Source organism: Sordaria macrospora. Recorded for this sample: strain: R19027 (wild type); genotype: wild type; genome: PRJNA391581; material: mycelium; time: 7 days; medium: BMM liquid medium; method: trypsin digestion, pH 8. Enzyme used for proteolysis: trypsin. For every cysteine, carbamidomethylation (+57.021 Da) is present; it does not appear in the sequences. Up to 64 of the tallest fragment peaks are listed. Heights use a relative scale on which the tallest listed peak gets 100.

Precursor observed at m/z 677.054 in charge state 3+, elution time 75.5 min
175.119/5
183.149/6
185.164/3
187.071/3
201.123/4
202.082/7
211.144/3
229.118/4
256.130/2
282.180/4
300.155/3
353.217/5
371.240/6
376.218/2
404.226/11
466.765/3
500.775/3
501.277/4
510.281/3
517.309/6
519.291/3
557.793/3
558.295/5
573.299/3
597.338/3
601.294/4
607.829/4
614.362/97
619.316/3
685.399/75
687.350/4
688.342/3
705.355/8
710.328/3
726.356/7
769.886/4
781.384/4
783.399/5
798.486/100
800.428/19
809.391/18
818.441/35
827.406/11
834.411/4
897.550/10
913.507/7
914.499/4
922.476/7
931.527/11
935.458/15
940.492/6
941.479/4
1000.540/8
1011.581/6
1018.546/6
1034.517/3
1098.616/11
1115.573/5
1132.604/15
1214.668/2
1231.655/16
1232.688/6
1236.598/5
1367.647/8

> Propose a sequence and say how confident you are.
1) EGIKYNILSNVIAPIAASR [99%]

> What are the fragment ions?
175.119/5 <y1>
183.149/6 <internal-PI-28>
185.164/3 <?>
187.071/3 <b2>
201.123/4 <internal-LS>
202.082/7 <internal-SN>
211.144/3 <internal-PI>
229.118/4 <?>
256.130/2 <?>
282.180/4 <internal-IAP>
300.155/3 <b3>
353.217/5 <internal-APIA>
371.240/6 <?>
376.218/2 <?>
404.226/11 <y4>
466.765/3 <?>
500.775/3 <b9-18^2>
501.277/4 <?>
510.281/3 <?>
517.309/6 <y5>
519.291/3 <internal-IKYN>
557.793/3 <b10-18^2>
558.295/5 <b10-17^2>
573.299/3 <b5-18>
597.338/3 <y6-17>
601.294/4 <?>
607.829/4 <b11-17^2>
614.362/97 <y6>
619.316/3 <?>
685.399/75 <y7>
687.350/4 <b6-18>
688.342/3 <?>
705.355/8 <b6>
710.328/3 <?>
726.356/7 <?>
769.886/4 <?>
781.384/4 <?>
783.399/5 <?>
798.486/100 <y8>
800.428/19 <b7-18>
809.391/18 <?>
818.441/35 <b7>
827.406/11 <?>
834.411/4 <?>
897.550/10 <y9>
913.507/7 <b8-18>
914.499/4 <b8-17>
922.476/7 <?>
931.527/11 <b8>
935.458/15 <?>
940.492/6 <?>
941.479/4 <?>
1000.540/8 <b9-18>
1011.581/6 <y10>
1018.546/6 <b9>
1034.517/3 <?>
1098.616/11 <y11>
1115.573/5 <b10-17>
1132.604/15 <b10>
1214.668/2 <?>
1231.655/16 <b11>
1232.688/6 <?>
1236.598/5 <?>
1367.647/8 <?>
Further peaks fit a co-eluting peptide: VIHDNFTIVEGLMTTVHSYTATQK, 4+, precursor 677.09. Ions: y3 at 376.218, b6 at 726.356, b7 at 827.406, y8 at 935.458, b8 at 940.492